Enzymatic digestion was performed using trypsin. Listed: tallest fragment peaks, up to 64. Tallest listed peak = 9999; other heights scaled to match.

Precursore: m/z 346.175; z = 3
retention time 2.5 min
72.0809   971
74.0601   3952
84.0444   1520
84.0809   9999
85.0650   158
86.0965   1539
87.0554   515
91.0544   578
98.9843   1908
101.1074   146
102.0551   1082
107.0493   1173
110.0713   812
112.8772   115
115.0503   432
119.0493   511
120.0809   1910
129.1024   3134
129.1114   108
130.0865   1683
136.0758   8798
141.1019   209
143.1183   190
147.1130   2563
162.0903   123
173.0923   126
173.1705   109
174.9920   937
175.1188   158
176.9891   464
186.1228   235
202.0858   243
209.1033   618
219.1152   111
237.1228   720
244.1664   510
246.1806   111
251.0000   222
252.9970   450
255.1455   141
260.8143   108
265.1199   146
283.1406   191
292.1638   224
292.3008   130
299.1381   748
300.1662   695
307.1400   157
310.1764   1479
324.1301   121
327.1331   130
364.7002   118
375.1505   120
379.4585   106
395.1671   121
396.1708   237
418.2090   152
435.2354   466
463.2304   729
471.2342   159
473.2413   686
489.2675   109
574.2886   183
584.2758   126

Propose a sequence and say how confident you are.
KGGGYTYYK, very strong, 99%

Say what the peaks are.
74.0601: y1 2+ | 84.0809: Imm-K-NH3 | 101.1074: a1 | 129.1024: y1-H2O | 130.0865: y1-NH3 | 136.0758: Imm-Y | 147.1130: y1 | 186.1228: b2 | 237.1228: y3 2+ | 283.1406: b4-NH3 | 292.1638: y2-H2O | 300.1662: b4 | 310.1764: y2 | 435.2354: a5 | 463.2304: b5 | 473.2413: y3 | 574.2886: y4

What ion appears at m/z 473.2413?
That peak, m/z 473.2413, is y3: the last 3 residues (YYK), charge 1+.

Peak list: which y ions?
y1, y2, y3 and y4.

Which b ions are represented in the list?
b2, b4 and b5.